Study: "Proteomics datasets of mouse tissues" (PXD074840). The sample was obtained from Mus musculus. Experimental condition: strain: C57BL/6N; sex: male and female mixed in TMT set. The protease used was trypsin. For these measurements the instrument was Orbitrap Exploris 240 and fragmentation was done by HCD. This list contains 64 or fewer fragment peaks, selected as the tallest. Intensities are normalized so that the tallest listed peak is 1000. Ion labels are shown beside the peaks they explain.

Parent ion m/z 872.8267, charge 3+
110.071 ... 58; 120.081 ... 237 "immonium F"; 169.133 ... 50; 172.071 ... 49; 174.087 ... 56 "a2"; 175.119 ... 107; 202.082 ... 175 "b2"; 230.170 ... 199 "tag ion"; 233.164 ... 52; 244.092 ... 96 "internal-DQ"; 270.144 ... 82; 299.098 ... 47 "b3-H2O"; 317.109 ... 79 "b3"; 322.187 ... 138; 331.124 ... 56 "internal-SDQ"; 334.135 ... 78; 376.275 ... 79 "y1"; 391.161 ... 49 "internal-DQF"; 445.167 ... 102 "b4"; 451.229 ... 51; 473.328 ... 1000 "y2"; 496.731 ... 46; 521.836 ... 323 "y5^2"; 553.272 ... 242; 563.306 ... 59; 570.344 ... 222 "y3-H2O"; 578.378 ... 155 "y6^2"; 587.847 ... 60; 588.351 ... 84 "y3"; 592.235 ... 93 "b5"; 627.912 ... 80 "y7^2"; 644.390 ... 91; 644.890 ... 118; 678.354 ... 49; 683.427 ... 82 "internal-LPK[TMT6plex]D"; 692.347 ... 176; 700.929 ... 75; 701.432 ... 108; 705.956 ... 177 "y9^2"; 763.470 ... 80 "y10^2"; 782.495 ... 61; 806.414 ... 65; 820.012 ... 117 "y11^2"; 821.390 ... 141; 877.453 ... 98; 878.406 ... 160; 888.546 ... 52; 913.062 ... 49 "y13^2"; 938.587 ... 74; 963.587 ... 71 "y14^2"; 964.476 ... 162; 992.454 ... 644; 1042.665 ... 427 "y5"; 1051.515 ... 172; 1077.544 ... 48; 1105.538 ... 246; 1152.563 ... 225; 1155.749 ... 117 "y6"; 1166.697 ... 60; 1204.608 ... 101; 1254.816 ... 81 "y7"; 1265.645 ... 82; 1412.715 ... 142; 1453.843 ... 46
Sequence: NSDQFVTSVLDGVVLPK[TMT6plex]DPK[TMT6plex] (almost certain, 99%)
Molecular formula: C112[13C]8H196N26[15N]2O36; Error: +0.3 ppm; Matched intensity: 50%; Cleavages seen: 15 of 19